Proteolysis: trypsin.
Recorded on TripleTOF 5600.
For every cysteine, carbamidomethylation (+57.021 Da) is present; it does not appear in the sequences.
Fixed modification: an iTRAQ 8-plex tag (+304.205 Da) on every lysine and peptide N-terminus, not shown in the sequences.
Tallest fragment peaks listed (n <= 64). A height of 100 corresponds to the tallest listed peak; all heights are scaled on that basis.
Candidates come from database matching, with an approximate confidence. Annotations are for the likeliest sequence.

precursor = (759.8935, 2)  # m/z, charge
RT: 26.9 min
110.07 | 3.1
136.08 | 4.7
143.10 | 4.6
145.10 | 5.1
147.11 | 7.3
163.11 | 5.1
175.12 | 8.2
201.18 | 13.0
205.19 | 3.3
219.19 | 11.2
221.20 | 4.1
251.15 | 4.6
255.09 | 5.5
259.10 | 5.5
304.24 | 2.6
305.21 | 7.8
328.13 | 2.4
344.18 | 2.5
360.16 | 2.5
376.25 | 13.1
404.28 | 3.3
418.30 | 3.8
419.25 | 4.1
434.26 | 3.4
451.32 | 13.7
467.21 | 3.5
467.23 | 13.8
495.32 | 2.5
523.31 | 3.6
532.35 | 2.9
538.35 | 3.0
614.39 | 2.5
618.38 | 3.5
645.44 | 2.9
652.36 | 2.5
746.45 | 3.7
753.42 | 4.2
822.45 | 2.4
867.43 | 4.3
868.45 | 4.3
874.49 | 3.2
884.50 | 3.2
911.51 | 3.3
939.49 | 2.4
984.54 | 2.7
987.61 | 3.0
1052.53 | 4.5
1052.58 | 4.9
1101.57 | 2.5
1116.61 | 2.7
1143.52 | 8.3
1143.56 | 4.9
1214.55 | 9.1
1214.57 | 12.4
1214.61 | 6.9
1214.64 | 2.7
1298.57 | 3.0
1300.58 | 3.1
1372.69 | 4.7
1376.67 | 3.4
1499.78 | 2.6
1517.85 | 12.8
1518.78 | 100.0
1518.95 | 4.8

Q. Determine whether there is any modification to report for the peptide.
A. Nope.

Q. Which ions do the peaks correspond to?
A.
175.12 → y1+
467.23 → y3+
867.43 → y7+
1143.52 → y9+
376.25 → b1+
523.31 → b2+
652.36 → b3+
1052.53 → b7+
495.32 → a2+
136.08 → immonium Y

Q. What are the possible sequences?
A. AFETIADYER [99%]

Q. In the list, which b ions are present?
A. b1, b2, b3 and b7.